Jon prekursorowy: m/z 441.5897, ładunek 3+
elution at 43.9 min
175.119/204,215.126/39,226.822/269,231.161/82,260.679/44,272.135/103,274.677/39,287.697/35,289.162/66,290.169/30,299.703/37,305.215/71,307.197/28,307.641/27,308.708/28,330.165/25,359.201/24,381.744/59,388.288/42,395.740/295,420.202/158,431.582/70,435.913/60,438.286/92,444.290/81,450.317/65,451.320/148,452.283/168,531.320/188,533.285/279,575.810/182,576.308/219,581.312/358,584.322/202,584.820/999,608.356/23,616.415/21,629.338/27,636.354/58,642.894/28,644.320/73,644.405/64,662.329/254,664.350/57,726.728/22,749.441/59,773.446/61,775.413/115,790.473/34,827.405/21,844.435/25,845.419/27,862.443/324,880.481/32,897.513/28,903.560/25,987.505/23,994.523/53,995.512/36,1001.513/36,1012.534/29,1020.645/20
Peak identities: 175.119 is y1, 289.162 is y2, 420.202 is y3, 533.285 is y4, 662.329 is y5, 775.413 is y6, 862.443 is y7, 231.161 is b1 2+, 274.677 is b2 2+, 790.473 is b4, 395.740 is b4 2+, 903.560 is b5, 452.283 is b5 2+, 272.135 is y2-NH3, 644.320 is y5-H2O, 844.435 is y7-H2O, 845.419 is y7-NH3, 531.320 is b2-NH3, 644.405 is b3-NH3, 773.446 is b4-NH3, 435.913 is p-NH3 3+, 330.165 is int. SIE, 305.215 is whole tag
Best hit: [TMTpro]-RSIEIMNR, 99%
Precursor error: +0.9 ppm | Protein's organism: Bdellovibrio bacteriovorus | Measured neutral mass: 1321.747 Da

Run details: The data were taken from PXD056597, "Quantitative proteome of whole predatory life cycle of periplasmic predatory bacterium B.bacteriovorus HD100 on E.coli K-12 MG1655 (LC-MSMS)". Material from Bdellovibrio bacteriovorus HD100 was analysed. Enzymatic digestion was performed using trypsin. The instrument was Orbitrap Fusion Lumos.